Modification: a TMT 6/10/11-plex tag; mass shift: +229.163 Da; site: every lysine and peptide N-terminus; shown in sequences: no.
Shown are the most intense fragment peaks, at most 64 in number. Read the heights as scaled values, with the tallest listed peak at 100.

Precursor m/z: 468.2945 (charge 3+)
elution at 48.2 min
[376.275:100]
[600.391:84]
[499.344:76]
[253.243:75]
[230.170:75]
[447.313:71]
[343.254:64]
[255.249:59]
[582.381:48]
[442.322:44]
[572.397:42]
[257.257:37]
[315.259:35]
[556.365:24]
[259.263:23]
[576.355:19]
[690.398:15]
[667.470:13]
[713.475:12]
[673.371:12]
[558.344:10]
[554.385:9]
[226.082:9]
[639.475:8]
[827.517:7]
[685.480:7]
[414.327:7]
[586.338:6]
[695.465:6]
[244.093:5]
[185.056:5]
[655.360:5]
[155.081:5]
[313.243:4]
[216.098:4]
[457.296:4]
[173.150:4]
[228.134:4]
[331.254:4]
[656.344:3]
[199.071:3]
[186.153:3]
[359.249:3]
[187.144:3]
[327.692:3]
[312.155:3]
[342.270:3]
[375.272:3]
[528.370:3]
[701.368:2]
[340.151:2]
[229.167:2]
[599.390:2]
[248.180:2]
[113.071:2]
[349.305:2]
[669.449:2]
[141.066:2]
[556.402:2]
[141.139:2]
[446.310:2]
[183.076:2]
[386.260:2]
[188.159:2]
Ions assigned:
376.275,y1
447.313,y2
576.355,y3
690.398,y4
343.254,b1
442.322,b2
499.344,b3
600.391,b4
713.475,b5
827.517,b6
359.249,y1-NH3
558.344,y3-H2O
673.371,y4-NH3
582.381,b4-H2O
695.465,b5-H2O
315.259,a1
414.327,a2
572.397,a4
685.480,a5
216.098,int(NE-CO)
226.082,int(NE-H2O)
228.134,int(LN)
244.093,int(NE)
230.170,tag ion
Match: IVGTLNEAK
How sure: high
Chemical formula: C57[13C]8H113N13[15N]2O18
Theoretical neutral mass: 1401.8597 Da
Mass error: +1.4 ppm
Explained intensity: 69%
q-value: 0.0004
Observed mass: 1401.862 Da
Order not shown by the fragments: none

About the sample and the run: The sample originates from Lathyrus oleraceus subsp. oleraceus. Experimental condition: material: seed protein isolate. The peptides come from proteins digested with trypsin. The instrument was Q Exactive.